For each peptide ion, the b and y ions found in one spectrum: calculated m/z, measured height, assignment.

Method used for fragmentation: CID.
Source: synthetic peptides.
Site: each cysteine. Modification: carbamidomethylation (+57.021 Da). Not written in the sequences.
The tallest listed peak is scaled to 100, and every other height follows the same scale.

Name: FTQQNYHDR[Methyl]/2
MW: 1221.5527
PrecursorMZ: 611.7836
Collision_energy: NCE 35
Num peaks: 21
189.135 30 y1
249.123 7 b2
302.646 3 y4^2+
304.162 49 y2
359.667 26 y5^2+
377.182 11 b3
423.696 8 y6^2+
441.220 81 y3
460.206 2 b7^2+
487.726 91 y7^2+
505.241 11 b4
538.249 82 y8^2+
604.284 100 y4
619.283 6 b5
718.327 94 y5
782.347 14 b6
846.385 94 y6
919.406 36 b7
974.444 41 y7
1034.433 62 b8
1075.492 1 y8

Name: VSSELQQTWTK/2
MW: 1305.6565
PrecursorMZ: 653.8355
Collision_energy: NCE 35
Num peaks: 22
187.108 2 b2
248.160 11 y2
396.206 1 y6^2+
403.182 16 b4
434.240 25 y3
452.748 5 y7^2+
516.266 14 b5
517.269 5 y8^2+
535.287 45 y4
560.785 49 y9^2+
604.301 48 y10^2+
644.325 81 b6
663.346 44 y5
772.384 14 b7
791.405 92 y6
873.431 9 b8
904.489 100 y7
1033.531 17 y8
1059.510 13 b9
1120.563 28 y9
1160.558 10 b10
1207.595 5 y10

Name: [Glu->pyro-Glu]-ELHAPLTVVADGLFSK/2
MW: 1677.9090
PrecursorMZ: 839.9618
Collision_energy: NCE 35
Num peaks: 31
362.182 38 b3
381.213 6 y3
433.219 35 b4
468.263 1 y9^2+
471.774 1 b9^2+
494.297 2 y4
530.272 2 b5
551.319 19 y5
593.317 2 b12^2+
643.356 8 b6
649.859 1 b13^2+
659.374 2 y13^2+
666.346 7 y6
727.904 10 y14^2+
737.383 13 y7
744.404 4 b7
766.909 2 b15^2+
784.446 1 y15^2+
843.472 2 b8
935.520 10 y9
942.541 8 b9
1013.578 11 b10
1036.567 13 y10
1128.605 15 b11
1149.651 3 y11
1185.626 4 b12
1246.704 100 y12
1298.710 9 b13
1317.741 11 y13
1445.779 5 b14
1532.811 2 b15

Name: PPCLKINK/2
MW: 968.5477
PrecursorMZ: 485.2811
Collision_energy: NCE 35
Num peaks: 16
147.113 2 y1
195.113 4 b2
261.156 9 y2
355.143 9 b3
374.240 8 y3
388.228 18 y6^2+
412.228 16 b7^2+
436.755 100 y7^2+
468.228 35 b4
502.335 4 y4
596.323 17 b5
615.419 7 y5
709.407 14 b6
775.449 12 y6
823.449 27 b7
872.502 18 y7

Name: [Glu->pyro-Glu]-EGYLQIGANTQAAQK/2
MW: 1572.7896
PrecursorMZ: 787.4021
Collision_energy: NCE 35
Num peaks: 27
275.171 4 y2
332.124 2 b3
346.208 7 y3
416.220 2 y8^2+
417.246 20 y4
445.208 16 b4
545.304 7 y5
565.302 12 y11^2+
573.267 46 b5
621.844 9 y12^2+
646.352 14 y6
686.351 74 b6
703.375 3 y13^2+
731.886 3 y14^2+
743.372 24 b7
760.395 27 y7
814.409 17 b8
831.432 12 y8
888.453 100 y9
928.452 5 b9
1001.537 40 y10
1029.500 10 b10
1129.596 6 y11
1157.559 6 b11
1228.596 10 b12
1299.633 9 b13
1427.691 5 b14

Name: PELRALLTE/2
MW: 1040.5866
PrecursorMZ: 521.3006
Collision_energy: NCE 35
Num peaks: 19
148.060 3 y1
227.103 10 b2
249.108 34 y2
340.187 9 b3
351.711 1 y6^2+
362.192 9 y3
397.250 16 b7^2+
408.253 3 y7^2+
447.774 36 b8^2+
472.774 3 y8^2+
475.276 10 y4
496.288 10 b4
567.325 10 b5
680.409 54 b6
702.414 6 y6
793.493 100 b7
815.499 24 y7
894.541 29 b8
944.541 6 y8

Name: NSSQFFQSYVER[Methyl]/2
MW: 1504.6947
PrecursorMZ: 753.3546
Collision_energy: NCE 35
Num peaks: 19
289.114 1 b3
318.177 14 y2
417.173 27 b4
564.241 25 b5
580.309 25 y4
609.301 14 y9^2+
652.817 43 y10^2+
667.341 73 y5
696.333 13 y11^2+
711.310 17 b6
795.400 64 y6
839.368 15 b7
926.400 7 b8
942.468 100 y7
1089.464 92 b9
1188.532 8 b10
1217.595 24 y9
1304.627 12 y10
1317.575 6 b11

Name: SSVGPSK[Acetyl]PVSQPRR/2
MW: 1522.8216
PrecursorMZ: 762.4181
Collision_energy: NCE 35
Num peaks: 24
331.220 4 y2
391.706 5 b8^2+
420.246 7 y7^2+
428.273 15 y3
484.756 3 b10^2+
505.299 9 y8^2+
515.246 3 b6
548.815 5 y9^2+
556.331 11 y4
597.341 50 y10^2+
625.852 100 y11^2+
643.363 12 y5
675.386 32 y12^2+
685.352 14 b7
718.902 16 y13^2+
742.432 3 y6
839.485 43 y7
881.473 3 b9
968.505 3 b10
1009.590 3 y8
1096.622 6 y9
1193.675 4 y10
1250.696 4 y11
1349.765 38 y12

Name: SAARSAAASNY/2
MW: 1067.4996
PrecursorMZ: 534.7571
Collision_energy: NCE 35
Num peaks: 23
182.081 9 y1
230.114 1 b3
296.124 26 y2
343.683 2 b8^2+
383.156 57 y3
386.215 5 b4
387.199 5 b9^2+
420.204 2 y8^2+
444.220 58 b10^2+
454.193 24 y4
455.723 11 y9^2+
473.247 7 b5
491.241 14 y10^2+
525.230 91 y5
544.284 20 b6
596.267 2 y6
615.321 38 b7
683.299 2 y7
686.358 100 b8
773.390 44 b9
839.401 2 y8
887.433 24 b10
910.438 4 y9

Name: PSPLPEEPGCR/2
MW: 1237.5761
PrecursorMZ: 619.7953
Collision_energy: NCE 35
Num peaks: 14
185.092 2 b2
282.145 2 b3
395.229 16 b4
422.685 39 y7^2+
479.227 2 y8^2+
489.224 20 y4
527.753 79 y9^2+
571.269 12 y10^2+
747.309 2 y6
750.367 7 b7
844.362 100 y7
957.446 3 y8
1054.499 16 y9
1141.531 1 y10

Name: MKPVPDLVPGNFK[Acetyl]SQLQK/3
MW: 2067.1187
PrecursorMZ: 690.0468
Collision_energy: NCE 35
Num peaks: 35
260.143 3 b2
275.171 1 y2
302.177 1 y5^2+
387.229 2 y6^2+
388.255 3 y3
391.217 2 b7^2+
440.752 15 b8^2+
456.264 2 b4
460.764 5 y7^2+
489.278 1 b9^2+
516.314 4 y4
517.789 2 b10^2+
553.317 1 b5
574.810 3 b11^2+
594.822 100 y10^2+
603.346 18 y5
644.356 7 y11^2+
648.344 8 b12^2+
668.344 6 b6
733.397 16 b13^2+
758.412 1 y13^2+
773.452 12 y6
776.913 2 b14^2+
781.428 10 b7
806.938 5 y14^2+
840.943 3 b15^2+
880.496 61 b8
897.485 7 b16^2+
904.999 22 y16^2+
920.520 4 y7
961.514 17 b17^2+
1034.563 3 y8
1091.584 2 y9
1148.613 3 b11
1188.637 18 y10